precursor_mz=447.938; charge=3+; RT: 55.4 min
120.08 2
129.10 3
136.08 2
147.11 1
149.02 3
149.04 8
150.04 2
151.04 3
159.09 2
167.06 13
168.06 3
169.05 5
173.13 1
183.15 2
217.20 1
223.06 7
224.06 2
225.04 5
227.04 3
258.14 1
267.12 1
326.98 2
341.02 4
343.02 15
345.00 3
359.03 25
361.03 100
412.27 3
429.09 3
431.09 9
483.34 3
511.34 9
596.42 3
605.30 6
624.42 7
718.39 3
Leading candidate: RVVGVLLGSWQK (90%)
Mods: none
Theoretical neutral mass: 1340.7929 Da
Intensity explained: 16%
Bonds covered: 5 of 11
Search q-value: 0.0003
From protein: 26S proteasome non-ATPase regulatory subunit 7 (Psmd7, P26516)
Position in protein: 34-45
Order not shown by the fragments: R1-G4, G8-Q11
Peak annotations:
b5 511.34
b6 624.42
y5 605.30
a5 483.34
a6 596.42
y1-H2O 129.10
y6 718.39
b4 412.27
b2-NH3++ 120.08
imm. W 159.09
y1 147.11
y2-NH3 258.14

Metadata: The analysed material came from Mus musculus. Sample details: strain: NRAS-mutated mouse melanoma cells; material: cultured melanoma cells; medium: HAM F-12 with 10% fetal bovine serum; extract: anti-ARAF immunoprecipitation, on-bead tryptic digest. The protein sample was treated with trypsin for digestion. Peptides were fragmented with HCD and the spectra were recorded on Q Exactive HF-X.